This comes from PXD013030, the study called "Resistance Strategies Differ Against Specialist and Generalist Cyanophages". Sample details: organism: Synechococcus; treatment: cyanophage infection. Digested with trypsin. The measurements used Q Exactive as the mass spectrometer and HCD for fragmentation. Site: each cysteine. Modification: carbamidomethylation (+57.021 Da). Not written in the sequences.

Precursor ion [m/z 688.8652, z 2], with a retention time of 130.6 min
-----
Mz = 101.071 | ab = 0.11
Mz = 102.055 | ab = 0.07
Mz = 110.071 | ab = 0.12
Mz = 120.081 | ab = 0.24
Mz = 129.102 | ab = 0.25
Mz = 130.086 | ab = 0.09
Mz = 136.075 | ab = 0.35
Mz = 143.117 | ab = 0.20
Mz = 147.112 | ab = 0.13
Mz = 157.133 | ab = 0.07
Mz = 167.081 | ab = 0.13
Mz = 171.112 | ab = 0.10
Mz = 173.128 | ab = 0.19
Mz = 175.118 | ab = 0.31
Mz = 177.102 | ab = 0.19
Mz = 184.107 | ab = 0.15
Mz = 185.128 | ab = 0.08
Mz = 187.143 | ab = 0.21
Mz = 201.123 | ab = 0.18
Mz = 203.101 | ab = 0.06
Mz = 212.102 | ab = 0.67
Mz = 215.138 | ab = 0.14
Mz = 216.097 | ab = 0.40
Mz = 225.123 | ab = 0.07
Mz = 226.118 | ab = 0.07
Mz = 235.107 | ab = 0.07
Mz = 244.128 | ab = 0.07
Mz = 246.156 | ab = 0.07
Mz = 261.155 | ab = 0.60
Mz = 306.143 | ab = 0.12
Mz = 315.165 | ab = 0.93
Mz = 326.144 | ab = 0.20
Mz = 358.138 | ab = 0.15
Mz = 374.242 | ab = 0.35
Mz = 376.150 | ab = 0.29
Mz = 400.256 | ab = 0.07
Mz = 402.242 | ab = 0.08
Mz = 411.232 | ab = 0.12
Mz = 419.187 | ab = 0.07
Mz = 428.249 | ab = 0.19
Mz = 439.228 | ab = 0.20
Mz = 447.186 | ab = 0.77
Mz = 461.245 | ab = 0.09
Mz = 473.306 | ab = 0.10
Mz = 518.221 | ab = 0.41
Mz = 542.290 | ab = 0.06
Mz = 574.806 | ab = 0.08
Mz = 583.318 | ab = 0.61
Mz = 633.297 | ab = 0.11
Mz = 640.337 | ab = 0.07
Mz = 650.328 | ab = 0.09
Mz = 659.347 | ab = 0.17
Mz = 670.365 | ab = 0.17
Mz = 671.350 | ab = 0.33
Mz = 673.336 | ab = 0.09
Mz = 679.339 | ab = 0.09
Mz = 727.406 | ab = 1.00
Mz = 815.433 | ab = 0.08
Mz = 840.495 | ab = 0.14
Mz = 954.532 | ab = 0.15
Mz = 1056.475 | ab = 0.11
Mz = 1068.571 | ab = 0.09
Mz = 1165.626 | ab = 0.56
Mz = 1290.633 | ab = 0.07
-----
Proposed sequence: PNPNNLPVELNR, probability 99%
Modified residues: none
Elemental formula: C59H97N19O19
Theoretical neutral mass: 1375.7208 Da
Explained intensity: 34%
Bonds covered: 8 of 11
Observed mass: 1375.716 Da
Cleavage: one end was not made by the enzyme
Order not fixed by the main ion series: P7-E9, L10-N11
Fragment assignments:
* 102.055 = imm. E
* 175.118 = y1
* 184.107 = a2
* 212.102 = b2
* 326.144 = internal-NPN
* 402.242 = y3
* 439.228 = internal-PNNL
* 574.806 = y10-NH3^2+
* 583.318 = y10^2+
* 633.297 = b6-NH3
* 640.337 = y11^2+
* 650.328 = b6
* 727.406 = y6
* 840.495 = y7
* 954.532 = y8
* 1068.571 = y9
* 1165.626 = y10